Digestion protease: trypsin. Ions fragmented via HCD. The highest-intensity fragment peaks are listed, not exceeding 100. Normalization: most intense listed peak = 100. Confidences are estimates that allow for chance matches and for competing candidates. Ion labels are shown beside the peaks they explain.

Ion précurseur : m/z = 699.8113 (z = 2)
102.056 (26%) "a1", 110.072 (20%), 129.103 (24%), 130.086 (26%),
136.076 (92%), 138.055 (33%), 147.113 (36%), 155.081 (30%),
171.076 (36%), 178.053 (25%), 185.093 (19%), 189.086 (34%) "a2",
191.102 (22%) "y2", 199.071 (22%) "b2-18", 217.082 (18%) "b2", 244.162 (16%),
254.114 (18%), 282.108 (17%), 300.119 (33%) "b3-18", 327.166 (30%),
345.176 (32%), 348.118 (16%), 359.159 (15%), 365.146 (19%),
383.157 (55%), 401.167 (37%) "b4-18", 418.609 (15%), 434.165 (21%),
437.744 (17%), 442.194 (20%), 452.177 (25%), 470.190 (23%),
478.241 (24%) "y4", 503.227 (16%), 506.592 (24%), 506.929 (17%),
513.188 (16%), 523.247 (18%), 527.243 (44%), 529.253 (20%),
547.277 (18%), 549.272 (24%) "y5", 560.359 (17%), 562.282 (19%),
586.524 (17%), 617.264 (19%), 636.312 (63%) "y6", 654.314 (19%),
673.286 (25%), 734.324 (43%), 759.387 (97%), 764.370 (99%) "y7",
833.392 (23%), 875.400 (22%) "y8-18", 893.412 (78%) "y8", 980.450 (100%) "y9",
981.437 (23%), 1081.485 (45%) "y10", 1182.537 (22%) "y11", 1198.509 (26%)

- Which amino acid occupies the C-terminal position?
  A = alanine.

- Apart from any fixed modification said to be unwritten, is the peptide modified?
  No.

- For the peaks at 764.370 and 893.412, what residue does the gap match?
  A residue mass of 129.043, that of glutamate (E), matches the observed gap of 129.042.

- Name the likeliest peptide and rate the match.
  ESTTSEQSARMTA (prob. 99%)

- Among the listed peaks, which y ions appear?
  y2, y4, y5, y6, y7, y8, y9, y10 and y11.

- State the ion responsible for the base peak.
  That's y9 at m/z 980.450, in other words the last 9 residues (SEQSARMTA), charge 1+.

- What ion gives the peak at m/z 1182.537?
  Peak at m/z 1182.537, assigned y11: the last 11 residues (TTSEQSARMTA), charge 1+.